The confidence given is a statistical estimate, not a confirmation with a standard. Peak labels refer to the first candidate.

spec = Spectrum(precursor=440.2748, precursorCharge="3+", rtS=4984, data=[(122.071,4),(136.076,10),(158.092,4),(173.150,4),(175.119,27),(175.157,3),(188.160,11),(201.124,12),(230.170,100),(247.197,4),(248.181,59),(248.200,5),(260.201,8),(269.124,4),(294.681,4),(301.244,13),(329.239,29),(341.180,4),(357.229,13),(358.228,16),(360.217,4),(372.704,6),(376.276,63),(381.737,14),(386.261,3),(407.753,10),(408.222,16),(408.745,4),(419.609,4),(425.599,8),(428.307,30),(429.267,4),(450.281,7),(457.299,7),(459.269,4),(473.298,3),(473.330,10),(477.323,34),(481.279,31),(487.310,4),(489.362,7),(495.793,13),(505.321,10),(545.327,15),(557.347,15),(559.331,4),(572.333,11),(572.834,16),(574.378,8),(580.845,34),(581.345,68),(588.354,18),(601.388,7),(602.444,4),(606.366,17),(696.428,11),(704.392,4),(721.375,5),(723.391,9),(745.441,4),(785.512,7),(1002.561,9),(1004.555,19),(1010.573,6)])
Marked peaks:
376.276,y1 +K[TMT6plex]
477.323,y2 +T
606.366,y3 +E
381.737,y4(2+) +R
495.793,y6(2+) +VE
329.239,b1 +[TMT6plex]-V
428.307,b2 +V
557.347,b3 +E
357.229,b4(2+) +R
588.354,y3-18
294.681,y3-18(2+)
745.441,y4-17
696.428,b4-17
301.244,a1
230.170,whole tag
Hits:
1. [TMT6plex]-VVERETK[TMT6plex] 0.99
PTMs: a TMT 6/10/11-plex tag on the N-terminus and a TMT 6/10/11-plex tag on K7
Calculated mass: 1317.8022 Da
Precursor mass error: +0.3 ppm
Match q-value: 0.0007
Protein match: CCR4-NOT transcription complex subunit 3 (CNOT3, O75175)
Protein positions: 93-99

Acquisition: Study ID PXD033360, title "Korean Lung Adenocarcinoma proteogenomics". The origin of the sample is Homo sapiens. Sample conditions: material: lung tissue; clinical group: never-smoker lung adenocarcinoma without EGFR or ALK alteration; extract: tryptic peptides, high-pH reversed-phase fraction, global proteome; fraction: 13. Protein cleavage by trypsin. Instrument: Q Exactive; fragmentation: HCD.